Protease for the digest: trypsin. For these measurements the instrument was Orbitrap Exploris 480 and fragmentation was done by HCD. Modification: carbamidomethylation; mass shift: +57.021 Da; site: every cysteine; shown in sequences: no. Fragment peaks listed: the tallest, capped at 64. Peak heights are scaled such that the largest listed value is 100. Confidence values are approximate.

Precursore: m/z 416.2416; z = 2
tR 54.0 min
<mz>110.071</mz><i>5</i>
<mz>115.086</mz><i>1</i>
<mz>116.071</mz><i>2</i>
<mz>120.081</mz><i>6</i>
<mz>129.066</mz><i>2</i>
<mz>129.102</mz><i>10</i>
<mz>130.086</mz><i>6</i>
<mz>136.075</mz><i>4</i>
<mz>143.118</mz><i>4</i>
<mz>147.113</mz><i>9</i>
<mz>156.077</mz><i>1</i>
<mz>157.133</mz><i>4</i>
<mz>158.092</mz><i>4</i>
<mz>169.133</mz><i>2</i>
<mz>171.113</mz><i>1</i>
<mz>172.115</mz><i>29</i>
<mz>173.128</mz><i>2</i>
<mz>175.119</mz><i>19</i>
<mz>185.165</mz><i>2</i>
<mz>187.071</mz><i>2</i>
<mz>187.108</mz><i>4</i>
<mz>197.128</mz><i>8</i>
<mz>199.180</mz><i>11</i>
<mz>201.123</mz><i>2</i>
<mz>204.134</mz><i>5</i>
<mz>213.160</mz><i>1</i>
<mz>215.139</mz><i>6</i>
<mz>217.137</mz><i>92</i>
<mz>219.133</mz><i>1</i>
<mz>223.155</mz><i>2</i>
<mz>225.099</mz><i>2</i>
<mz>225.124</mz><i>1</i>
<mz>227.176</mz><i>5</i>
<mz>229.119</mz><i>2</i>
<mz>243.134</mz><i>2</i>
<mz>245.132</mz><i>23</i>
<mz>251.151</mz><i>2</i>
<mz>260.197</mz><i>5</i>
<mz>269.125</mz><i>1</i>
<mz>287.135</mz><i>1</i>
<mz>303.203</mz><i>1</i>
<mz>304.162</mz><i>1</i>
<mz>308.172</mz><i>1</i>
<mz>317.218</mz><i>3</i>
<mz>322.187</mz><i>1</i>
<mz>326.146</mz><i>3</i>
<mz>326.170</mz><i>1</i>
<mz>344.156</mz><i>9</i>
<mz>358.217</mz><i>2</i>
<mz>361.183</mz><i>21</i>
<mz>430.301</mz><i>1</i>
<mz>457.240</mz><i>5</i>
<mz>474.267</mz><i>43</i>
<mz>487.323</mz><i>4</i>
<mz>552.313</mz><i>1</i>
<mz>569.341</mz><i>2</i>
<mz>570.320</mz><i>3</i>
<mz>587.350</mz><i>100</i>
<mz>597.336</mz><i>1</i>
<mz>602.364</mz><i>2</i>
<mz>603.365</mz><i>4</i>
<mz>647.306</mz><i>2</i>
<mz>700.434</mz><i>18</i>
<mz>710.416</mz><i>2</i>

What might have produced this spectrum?
MIIIGER
Probability: 0.99

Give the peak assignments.
143.118 = internal-IG-CO, 158.092 = y1-NH3, 171.113 = internal-IG, 175.119 = y1, 187.071 = internal-GE, 199.180 = internal-II-CO, 217.137 = a2, 227.176 = internal-II, 245.132 = b2, 287.135 = y2-NH3, 304.162 = y2, 344.156 = y3-NH3, 358.217 = b3, 361.183 = y3, 457.240 = y4-NH3, 474.267 = y4, 569.341 = y5-H2O, 570.320 = y5-NH3, 587.350 = y5, 700.434 = y6

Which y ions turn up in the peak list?
y1, y2, y3, y4, y5 and y6.

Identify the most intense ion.
For m/z 587.350, the assignment is y5: the last 5 residues (IIGER), charge 1+.